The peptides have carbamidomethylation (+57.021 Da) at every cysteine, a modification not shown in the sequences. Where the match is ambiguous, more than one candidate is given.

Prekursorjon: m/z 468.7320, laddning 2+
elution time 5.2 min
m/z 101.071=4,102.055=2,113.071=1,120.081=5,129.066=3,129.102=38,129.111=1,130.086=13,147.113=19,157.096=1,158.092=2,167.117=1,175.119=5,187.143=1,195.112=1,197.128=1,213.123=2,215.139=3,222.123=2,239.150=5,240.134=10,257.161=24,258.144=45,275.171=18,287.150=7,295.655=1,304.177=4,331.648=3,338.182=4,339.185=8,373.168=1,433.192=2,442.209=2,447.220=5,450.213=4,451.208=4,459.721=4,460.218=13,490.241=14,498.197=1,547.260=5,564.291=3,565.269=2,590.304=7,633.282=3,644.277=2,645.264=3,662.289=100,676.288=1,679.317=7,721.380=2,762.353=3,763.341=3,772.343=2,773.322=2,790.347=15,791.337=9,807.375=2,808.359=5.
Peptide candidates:
* FRADGDQK	secure, 99%
Formula: C39H61N13O14 | Backbone bonds with an ion: 5 of 7 | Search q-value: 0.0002 | Precursor neutral mass: 935.449 Da | Residues whose order the peaks leave open: F1-R2, A3-D4
Peak identities: 662.289 b6+, 258.144 y2-NH3+, 129.102 y1-H2O+, 257.161 y2-H2O+, 147.113 y1+, 275.171 y2+, 790.347 b7+, 490.241 b4+, 130.086 y1-NH3+, 460.218 prec-NH3++, 287.150 b2-NH3+, 120.081 imm F, 547.260 b5+, 447.220 y4+, 459.721 prec-H2O++, 304.177 b2+, 101.071 imm Q, 762.353 a7+, 331.648 b6++, 633.282 y6+, 645.264 b6-NH3+, 644.277 b6-H2O+, 773.322 b7-NH3+, 772.343 b7-H2O+, 373.168 y3-NH3+

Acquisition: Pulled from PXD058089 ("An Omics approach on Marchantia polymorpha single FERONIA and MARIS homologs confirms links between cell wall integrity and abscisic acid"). Sample origin: Marchantia polymorpha. Sample conditions: run type: fraction series; material: thallus with rhizoids; pooled conditions: Tak-1, Tak-2, Mpfer-1, Mpmri-1; extract: strong cation exchange fractionation; fraction: SCX fraction 7. Digest: trypsin. Acquisition: HCD on Q Exactive Plus.